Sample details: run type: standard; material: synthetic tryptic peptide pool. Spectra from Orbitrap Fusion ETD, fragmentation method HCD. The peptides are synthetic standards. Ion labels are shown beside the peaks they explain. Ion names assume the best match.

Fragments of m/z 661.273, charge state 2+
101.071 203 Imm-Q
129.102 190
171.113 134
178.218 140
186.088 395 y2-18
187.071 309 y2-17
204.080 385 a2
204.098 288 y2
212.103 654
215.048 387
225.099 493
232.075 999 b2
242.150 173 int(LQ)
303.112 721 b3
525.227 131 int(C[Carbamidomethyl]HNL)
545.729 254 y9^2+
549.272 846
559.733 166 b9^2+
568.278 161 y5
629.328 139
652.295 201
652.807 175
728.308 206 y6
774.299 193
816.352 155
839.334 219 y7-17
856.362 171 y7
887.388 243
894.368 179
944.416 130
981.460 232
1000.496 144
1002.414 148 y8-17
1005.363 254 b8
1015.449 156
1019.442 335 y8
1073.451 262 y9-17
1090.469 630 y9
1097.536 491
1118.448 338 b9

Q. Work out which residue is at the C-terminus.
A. The residue is glycine (G).

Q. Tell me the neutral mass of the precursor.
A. In daltons, 1320.531, from (m/z − 1.00728) × 2.

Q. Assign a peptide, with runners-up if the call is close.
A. AC[Carbamidomethyl]AYQC[Carbamidomethyl]HNLQG
P(correct): 99%

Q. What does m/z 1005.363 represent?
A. The peak at m/z 1005.363 belongs to b8, i.e. the first 8 residues (ACAYQCHN), charge 1+.

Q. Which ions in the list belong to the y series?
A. y2, y5, y6, y7, y8 and y9.

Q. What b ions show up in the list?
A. b2, b3, b8 and b9.